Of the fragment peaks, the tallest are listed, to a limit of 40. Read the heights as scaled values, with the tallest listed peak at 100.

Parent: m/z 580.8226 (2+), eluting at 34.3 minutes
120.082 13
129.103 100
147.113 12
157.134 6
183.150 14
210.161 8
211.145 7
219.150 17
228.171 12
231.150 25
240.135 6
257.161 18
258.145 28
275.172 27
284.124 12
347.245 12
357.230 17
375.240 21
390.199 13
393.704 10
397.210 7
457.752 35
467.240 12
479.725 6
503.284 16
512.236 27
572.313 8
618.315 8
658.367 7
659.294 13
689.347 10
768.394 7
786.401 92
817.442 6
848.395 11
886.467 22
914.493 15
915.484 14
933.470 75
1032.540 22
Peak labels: {"147.113": "y1 +K", "275.172": "y2 +Q", "390.199": "y3 +D", "503.284": "y4 +I", "618.315": "y5 +D", "689.347": "y6 +A", "786.401": "y7 +P", "393.704": "y7++", "933.470": "y8 +F", "467.240": "y8++", "1032.540": "y9 +V", "228.171": "b2 +KV", "375.240": "b3 +F", "886.467": "b8", "129.103": "y1-H2O", "257.161": "y2-H2O", "258.145": "y2-NH3", "768.394": "y7-H2O", "210.161": "b2-H2O", "211.145": "b2-NH3", "357.230": "b3-H2O", "347.245": "a3", "572.313": "precursor-NH3++", "284.124": "internal PAD", "397.210": "internal PADI", "512.236": "internal PADID", "120.082": "immonium F"}
First choice: KVFPADIDQK, probability 99%
Elemental formula: C53H85N13O16
Backbone bonds with an ion: 9 of 9
Taxon: Homo sapiens
Order not fixed by the main ion series: none

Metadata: Sample: Homo sapiens. Precursor fragmentation: HCD.